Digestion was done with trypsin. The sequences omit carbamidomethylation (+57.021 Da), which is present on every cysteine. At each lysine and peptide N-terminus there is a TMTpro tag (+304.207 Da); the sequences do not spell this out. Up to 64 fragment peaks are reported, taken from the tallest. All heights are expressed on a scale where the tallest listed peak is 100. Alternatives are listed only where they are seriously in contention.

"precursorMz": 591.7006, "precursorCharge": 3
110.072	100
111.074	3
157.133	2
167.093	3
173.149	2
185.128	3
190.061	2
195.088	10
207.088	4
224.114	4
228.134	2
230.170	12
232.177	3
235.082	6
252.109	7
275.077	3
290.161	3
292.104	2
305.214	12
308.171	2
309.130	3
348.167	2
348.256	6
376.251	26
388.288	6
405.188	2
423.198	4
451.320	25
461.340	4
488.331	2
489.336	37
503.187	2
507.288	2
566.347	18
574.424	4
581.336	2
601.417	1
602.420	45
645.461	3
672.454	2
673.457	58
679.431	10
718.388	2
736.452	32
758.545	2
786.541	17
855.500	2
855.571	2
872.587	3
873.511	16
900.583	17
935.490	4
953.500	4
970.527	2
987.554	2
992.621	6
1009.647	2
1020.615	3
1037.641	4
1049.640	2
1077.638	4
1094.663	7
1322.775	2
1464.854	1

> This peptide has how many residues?
It has 11 residues.

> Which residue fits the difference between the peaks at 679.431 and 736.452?
Here the gap is 57.021, a match for glycine (G) with its residue mass of 57.021.

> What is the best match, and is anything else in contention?
1) ALLALNHGLDK | high, 99%

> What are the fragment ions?
y1 +K (451.320), y2 +D (566.347), y3 +L (679.431), y4 +G (736.452), y5 +H (873.511), y6 +N (987.554), b1 +A (376.251), b2 +L (489.336), b3 +L (602.420), b4 +A (673.457), b5 +L (786.541), b6 +N (900.583), b7 +H (1037.641), b8 +G (1094.663), b10 +LD (1322.775), y5-H2O (855.500), y6-NH3 (970.527), b7-NH3 (1020.615), b8-NH3 (1077.638), a1 (348.256), a2 (461.340), a3 (574.424), a4 (645.461), a5 (758.545), a6 (872.587), a7 (1009.647), internal LA-CO (157.133), internal HG-CO (167.093), internal LA (185.128), internal HG (195.088), internal NH-CO (224.114), internal LN (228.134), internal NH (252.109), internal HGL (308.171), internal NHG (309.130), internal HGLD (423.198), imm H (110.072), cleaved tag (305.214), imm H iso1 (111.074)

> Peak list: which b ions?
b1, b2, b3, b4, b5, b6, b7, b8 and b10.

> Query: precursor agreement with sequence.
A theoretical m/z of 591.7008 puts the error at -0.3 ppm.